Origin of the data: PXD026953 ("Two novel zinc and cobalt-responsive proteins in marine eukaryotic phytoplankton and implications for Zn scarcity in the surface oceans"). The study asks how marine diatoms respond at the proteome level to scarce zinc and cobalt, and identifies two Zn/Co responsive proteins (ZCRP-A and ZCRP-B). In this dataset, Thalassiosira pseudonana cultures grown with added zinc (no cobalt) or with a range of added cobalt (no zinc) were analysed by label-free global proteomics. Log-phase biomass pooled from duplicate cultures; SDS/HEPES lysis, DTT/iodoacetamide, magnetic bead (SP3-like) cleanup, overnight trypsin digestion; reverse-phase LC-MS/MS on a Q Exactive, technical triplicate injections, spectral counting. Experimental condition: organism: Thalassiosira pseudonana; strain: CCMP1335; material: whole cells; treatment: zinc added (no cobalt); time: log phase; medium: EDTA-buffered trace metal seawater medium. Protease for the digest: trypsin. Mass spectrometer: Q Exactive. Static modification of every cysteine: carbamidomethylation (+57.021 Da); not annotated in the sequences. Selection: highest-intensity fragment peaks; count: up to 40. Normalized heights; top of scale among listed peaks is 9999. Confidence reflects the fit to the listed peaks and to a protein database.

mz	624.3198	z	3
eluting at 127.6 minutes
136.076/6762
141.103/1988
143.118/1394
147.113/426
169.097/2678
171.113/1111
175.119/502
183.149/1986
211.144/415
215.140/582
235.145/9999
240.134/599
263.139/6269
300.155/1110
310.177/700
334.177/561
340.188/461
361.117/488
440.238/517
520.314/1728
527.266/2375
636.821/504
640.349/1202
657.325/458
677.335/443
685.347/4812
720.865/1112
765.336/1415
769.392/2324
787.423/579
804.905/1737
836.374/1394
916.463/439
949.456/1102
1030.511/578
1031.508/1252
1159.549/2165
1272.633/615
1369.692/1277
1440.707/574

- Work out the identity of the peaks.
  175.119 is y1 +R | 440.238 is y3 +HQ | 527.266 is y4 +S | 640.349 is y5 +I | 787.423 is y6 +F | 916.463 is y7 +E | 1030.511 is y8 +N | 1159.549 is y9 +E | 1272.633 is y10 +I | 636.821 is y10++ | 1369.692 is y11 +P | 685.347 is y11++ | 720.865 is y12++ +A | 769.392 is y13++ +P | 804.905 is y14++ +A | 263.139 is b2 +YV | 334.177 is b3 +A | 235.145 is a2 | 141.103 is AP-CO internal | 143.118 is VA-CO internal | 169.097 is AP internal | 171.113 is VA internal | 183.149 is PI-CO internal | 211.144 is PI internal | 240.134 is APA internal | 340.188 is PIE internal | 136.076 is Y immonium

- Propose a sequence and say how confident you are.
  YVAPAPIENEFISHQR, secure

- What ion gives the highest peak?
  m/z: 235.145 | Ion: a2 | Description: the first 2 residues (YV), charge 1+, minus CO

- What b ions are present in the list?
  b2 and b3.